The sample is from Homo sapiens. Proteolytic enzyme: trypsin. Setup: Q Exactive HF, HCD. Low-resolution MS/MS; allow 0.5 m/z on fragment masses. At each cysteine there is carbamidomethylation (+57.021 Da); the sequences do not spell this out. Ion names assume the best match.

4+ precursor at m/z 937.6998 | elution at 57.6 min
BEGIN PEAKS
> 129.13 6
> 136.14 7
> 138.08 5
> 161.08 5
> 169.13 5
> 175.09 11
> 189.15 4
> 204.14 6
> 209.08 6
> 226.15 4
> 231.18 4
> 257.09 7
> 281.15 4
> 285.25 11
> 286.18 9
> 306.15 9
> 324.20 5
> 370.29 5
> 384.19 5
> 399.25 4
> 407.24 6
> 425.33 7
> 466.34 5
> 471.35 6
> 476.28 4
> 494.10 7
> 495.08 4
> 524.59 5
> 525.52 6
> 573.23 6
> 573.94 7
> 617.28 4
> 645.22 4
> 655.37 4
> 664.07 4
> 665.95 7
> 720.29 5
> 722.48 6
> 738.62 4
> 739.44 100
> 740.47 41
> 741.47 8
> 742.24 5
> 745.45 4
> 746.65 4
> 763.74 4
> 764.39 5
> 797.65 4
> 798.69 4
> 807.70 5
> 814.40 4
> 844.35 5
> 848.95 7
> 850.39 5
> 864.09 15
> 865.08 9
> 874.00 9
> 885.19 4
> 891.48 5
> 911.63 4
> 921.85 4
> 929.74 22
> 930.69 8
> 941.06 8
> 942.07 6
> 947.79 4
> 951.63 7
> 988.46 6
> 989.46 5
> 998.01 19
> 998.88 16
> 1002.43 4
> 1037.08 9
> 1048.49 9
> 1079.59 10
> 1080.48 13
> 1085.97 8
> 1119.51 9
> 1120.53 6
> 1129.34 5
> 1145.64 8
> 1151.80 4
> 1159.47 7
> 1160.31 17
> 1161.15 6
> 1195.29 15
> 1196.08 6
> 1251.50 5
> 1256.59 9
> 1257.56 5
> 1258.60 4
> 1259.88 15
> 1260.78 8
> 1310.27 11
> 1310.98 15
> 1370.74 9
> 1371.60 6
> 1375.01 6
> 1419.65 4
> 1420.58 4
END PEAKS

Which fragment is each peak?
y1: 175.09
y6: 739.44
y8: 951.63
y9: 1048.49
y10: 1145.64
y12: 1370.74
y15++: 864.09
y16++: 929.74
y17++: 998.01
y18++: 1079.59
y20++: 1195.29
y21++: 1259.88
y22++: 1310.27
y22+++: 874.00
b2: 189.15
b5: 494.10
y3-NH3: 399.25
y11-NH3: 1256.59
a2: 161.08
immonium Y: 136.14
y6 isotope: 740.47
y11-NH3 isotope: 1257.56
y12 isotope: 1371.60

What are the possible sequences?
GMPAHFSDSAQTEACYHMLSRPQPPPDPLLLQR
Match confidence: 0.99

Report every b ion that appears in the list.
b2 and b5.